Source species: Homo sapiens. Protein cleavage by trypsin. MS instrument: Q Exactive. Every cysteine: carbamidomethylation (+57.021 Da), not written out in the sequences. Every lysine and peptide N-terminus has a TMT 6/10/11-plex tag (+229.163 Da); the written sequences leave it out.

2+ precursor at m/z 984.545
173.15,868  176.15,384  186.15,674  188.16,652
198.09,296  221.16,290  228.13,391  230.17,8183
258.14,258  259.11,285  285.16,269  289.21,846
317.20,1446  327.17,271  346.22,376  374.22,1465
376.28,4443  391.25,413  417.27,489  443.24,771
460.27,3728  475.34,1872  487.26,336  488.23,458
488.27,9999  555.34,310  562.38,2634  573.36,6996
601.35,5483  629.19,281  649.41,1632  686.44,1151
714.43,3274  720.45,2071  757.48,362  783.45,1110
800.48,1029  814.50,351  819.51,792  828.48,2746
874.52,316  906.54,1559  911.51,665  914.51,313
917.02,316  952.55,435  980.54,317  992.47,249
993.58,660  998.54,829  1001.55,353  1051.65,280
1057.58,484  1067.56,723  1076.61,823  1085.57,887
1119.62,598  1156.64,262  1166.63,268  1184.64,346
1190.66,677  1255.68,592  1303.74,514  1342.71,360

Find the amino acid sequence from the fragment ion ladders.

Since the precursor at m/z 984.545 has charge 2+, its neutral mass is 1967.075 Da.

y ions, from the C-terminus, starting at water plus a proton (19.018):
y1 376.28: +357.26 = K(+229.16)
y2 475.34: +99.06 = V
y3 562.38: +87.04 = S
y4 649.41: +87.03 = S
y5 720.45: +71.04 = A
y6 819.51: +99.06 = V
y7 906.54: +87.03 = S
y8 993.58: +87.04 = S
From the end of the y ladder to the whole peptide (MH+): 974.50 = a stretch of undetermined residues

Reading the b ions from the N-terminus, with a proton (1.007) as the start:
b1 317.20: +316.19 = S with the terminal +229.16
b2 374.22: +57.02 = G
b3 488.27: +114.05 = N
b4 601.35: +113.08 = L/I
b5 714.43: +113.08 = L/I
b6 828.48: +114.05 = N

Given the precursor mass, the b ion at 828.48 and the y ion at 993.58 break bonds that are 147.03 apart: M(+15.99)

Record: peptide SGNIINM(ox)SSVASSVK, matched; mass 1967.076 Da, calculated. Note that the steps do not separate L from I.

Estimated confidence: 99%
Peak assignments: int(NI) at 228.13 | intact tag at 230.17 | int(SVA) at 258.14 | int(GNI) at 285.16 | a1 at 289.21 | b1 at 317.20 | a2 at 346.22 | b2 at 374.22 | y1 at 376.28 | a3 at 460.27 | y2 at 475.34 | b3 at 488.27 | y3 at 562.38 | a4 at 573.36 | b4 at 601.35 | y4 at 649.41 | a5 at 686.44 | b5 at 714.43 | y5 at 720.45 | a6 at 800.48 | y6 at 819.51 | b6 at 828.48 | y7 at 906.54 | b7-CH4SO at 911.51 | parent-CH4SO(2+) at 952.55 | y8 at 993.58 | b8-CH4SO at 998.54 | y9-CH4SO at 1076.61 | b9-CH4SO at 1085.57 | b10-CH4SO at 1184.64 | y10-CH4SO at 1190.66 | b11-CH4SO at 1255.68 | y11-CH4SO at 1303.74 | b12-CH4SO at 1342.71